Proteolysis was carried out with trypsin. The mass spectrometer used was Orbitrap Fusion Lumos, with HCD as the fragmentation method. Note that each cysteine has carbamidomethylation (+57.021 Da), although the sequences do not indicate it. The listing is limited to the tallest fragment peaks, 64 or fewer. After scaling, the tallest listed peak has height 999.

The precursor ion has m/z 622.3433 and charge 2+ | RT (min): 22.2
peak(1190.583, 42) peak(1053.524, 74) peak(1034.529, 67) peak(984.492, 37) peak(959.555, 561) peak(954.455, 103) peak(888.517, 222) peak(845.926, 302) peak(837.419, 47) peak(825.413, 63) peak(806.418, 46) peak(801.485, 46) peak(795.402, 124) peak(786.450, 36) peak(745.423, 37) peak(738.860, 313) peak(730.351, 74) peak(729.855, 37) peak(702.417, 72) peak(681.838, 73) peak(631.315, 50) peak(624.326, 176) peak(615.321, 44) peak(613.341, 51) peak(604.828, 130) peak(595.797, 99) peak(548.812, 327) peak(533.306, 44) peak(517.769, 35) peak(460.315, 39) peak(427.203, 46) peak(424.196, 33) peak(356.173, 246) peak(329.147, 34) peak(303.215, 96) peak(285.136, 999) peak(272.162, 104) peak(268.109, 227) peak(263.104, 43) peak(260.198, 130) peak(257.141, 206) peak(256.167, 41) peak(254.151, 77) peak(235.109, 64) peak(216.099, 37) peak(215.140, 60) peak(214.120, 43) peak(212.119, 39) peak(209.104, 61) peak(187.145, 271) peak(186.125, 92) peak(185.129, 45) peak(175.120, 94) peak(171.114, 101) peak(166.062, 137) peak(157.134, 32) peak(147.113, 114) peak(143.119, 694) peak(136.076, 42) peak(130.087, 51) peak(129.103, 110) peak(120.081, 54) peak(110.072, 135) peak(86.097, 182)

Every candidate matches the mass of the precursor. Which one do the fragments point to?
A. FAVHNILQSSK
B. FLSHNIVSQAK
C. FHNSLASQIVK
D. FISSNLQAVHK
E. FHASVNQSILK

E, sequence FHASVNQSILK. b and y ions matched in the spectrum: 2 for A, 2 for B, 4 for C, 2 for D and 11 for E.

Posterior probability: 99%
Peak identities: 285.14 (b(2)), 959.56 (y(9)), 548.81 (y(10)++), 356.17 (b(3)), 888.52 (y(8)), 257.14 (a(2)), 86.10 (immonium L/I), 110.07 (immonium H), 260.20 (y(2)), 147.11 (y(1)), 129.10 (y(1)-H2O), 186.13 (int. VN-CO), 702.42 (y(6)), 209.10 (int. HA), 120.08 (immonium F), 613.34 (p-H2O++), 130.09 (y(1)-NH3), 801.49 (y(7)), 427.20 (b(8)-H2O++), 214.12 (int. VN), 460.32 (y(4)), 984.49 (b(9)), 216.10 (int. QS)